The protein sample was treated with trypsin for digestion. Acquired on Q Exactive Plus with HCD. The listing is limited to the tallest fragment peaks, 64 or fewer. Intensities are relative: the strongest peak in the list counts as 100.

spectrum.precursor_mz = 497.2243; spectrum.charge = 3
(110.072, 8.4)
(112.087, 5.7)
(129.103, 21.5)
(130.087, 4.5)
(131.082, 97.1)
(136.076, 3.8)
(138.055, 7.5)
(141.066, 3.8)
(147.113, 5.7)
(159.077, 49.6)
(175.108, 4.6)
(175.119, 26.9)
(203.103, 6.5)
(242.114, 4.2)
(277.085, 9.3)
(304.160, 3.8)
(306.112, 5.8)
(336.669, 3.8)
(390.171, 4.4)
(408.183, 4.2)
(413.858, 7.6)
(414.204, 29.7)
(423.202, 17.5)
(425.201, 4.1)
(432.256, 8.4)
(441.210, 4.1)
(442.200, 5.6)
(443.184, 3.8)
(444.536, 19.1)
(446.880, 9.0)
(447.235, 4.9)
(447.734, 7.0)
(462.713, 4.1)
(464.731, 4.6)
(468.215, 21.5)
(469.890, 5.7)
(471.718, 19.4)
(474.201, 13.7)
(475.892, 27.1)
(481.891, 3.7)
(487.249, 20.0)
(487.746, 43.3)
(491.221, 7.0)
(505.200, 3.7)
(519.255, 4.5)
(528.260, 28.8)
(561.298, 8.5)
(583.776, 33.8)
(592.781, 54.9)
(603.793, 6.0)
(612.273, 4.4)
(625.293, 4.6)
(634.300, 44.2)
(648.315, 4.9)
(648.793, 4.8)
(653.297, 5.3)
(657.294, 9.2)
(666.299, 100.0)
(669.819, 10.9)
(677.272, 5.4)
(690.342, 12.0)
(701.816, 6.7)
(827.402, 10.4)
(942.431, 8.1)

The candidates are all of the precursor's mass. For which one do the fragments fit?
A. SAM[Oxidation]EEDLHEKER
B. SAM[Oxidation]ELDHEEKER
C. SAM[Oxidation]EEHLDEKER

SAM[Oxidation]ELDHEEKER, choice B.

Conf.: almost certain, 99%
What each peak is: 110.072 -> immonium H | 112.087 -> immonium R-NH3 | 131.082 -> a2 | 141.066 -> b2-H2O | 159.077 -> b2 | 175.119 -> y1 | 242.114 -> b3-CH4SO | 277.085 -> int. M[Oxidation]E | 304.160 -> y2 | 306.112 -> b3 | 336.669 -> y5-H2O++ | 390.171 -> int. M[Oxidation]EL | 414.204 -> y6++ | 432.256 -> y3 | 444.536 -> y10+++ | 462.713 -> y7-H2O++ | 468.215 -> y11+++ | 471.718 -> y7++ | 475.892 -> precursor-CH4SO+++ | 491.221 -> precursor-H2O+++ | 505.200 -> int. M[Oxidation]ELD | 519.255 -> y8-H2O++ | 528.260 -> y8++ | 561.298 -> y4 | 583.776 -> y9-H2O++ | 592.781 -> y9++ | 634.300 -> y10-CH4SO++ | 657.294 -> y10-H2O++ | 666.299 -> y10++ | 669.819 -> y11-CH4SO++ | 690.342 -> y5 | 701.816 -> y11++ | 827.402 -> y6 | 942.431 -> y7